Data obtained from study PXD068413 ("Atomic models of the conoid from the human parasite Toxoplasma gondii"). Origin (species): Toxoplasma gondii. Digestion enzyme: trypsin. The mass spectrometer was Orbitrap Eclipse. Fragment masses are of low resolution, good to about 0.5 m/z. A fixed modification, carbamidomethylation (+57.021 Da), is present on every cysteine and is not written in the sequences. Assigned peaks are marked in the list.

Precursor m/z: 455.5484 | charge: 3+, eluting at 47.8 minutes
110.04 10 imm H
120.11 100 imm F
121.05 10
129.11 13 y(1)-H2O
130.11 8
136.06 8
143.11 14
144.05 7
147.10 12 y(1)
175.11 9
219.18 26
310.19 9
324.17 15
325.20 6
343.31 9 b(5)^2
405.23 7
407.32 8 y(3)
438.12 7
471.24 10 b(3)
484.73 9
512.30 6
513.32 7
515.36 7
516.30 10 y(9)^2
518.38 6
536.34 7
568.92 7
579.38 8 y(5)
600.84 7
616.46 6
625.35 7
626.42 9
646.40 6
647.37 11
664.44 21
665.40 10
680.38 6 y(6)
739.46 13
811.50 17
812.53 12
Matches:
* FWHVDTGDM(ox)LK	near certain
Chemical formula: C62H89N15O18S
Monoisotopic mass: 1363.6231 Da
Explained intensity: 39%
From protein: Myosin F (TGME49_278870, A0A125YRU2)
Taxon: Toxoplasma gondii
Order not shown by the fragments: F1-W2, V4-D5, G7-D8, M9-L10